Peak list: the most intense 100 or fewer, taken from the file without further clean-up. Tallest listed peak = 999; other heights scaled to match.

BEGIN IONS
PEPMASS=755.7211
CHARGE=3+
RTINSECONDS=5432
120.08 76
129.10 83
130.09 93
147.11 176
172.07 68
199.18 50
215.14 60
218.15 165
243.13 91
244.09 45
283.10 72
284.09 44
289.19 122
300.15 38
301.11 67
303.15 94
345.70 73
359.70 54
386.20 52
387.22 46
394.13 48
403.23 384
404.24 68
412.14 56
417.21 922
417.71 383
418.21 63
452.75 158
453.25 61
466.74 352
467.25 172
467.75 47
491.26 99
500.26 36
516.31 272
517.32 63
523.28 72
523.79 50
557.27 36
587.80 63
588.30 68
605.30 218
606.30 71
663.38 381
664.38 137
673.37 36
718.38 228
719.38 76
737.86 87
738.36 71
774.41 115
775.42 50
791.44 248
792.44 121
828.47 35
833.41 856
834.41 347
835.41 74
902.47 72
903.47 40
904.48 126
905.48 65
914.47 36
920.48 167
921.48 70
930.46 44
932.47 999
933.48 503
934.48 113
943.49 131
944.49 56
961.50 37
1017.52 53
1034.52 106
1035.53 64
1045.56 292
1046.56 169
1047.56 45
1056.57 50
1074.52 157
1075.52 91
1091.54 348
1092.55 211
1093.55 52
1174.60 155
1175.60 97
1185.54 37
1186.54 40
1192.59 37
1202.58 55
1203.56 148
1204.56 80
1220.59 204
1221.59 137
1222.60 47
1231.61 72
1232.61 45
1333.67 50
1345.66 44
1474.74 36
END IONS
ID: WRWMVFKGEIPKDQWMK (90%)
Modifications: none
Molecular formula: C108H157N27O23S2
Theoretical neutral mass: 2264.1387 Da
Mass error: +1.2 ppm
Share of listed intensity explained: 41%
Cleavages seen: 5 of 16
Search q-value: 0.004
From protein: Angiotensin-converting enzyme 2 (ACE2, Q9BYF1)
Precursor neutral mass: 2264.141 Da
Order not fixed by the main ion series: W1-K7, P11-M16
What each peak is: 120.08 immonium F, 129.10 y1-H2O, 130.09 y1-NH3, 147.11 y1, 300.15 GEI internal, 466.74 y7++, 467.25 y7++ M+1, 467.75 y7++ M+2, 523.28 y8++, 523.79 y8++ M+1, 587.80 y9++, 588.30 y9++ M+1, 914.47 y7-H2O, 932.47 y7, 933.48 y7 M+1, 934.48 y7 M+2, 1017.52 b7-NH3, 1034.52 b7, 1035.53 b7 M+1, 1045.56 y8, 1046.56 y8 M+1, 1047.56 y8 M+2, 1074.52 b8-NH3, 1075.52 b8-NH3 M+1, 1091.54 b8, 1092.55 b8 M+1, 1093.55 b8 M+2, 1174.60 y9, 1175.60 y9 M+1, 1202.58 b9-H2O, 1203.56 b9-NH3, 1220.59 b9, 1221.59 b9 M+1, 1222.60 b9 M+2, 1231.61 y10, 1232.61 y10 M+1, 1333.67 b10

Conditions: Biological source: Homo sapiens. Proteolytic enzyme: trypsin. The instrument in this experiment was Orbitrap Exploris 240; ions were fragmented by HCD.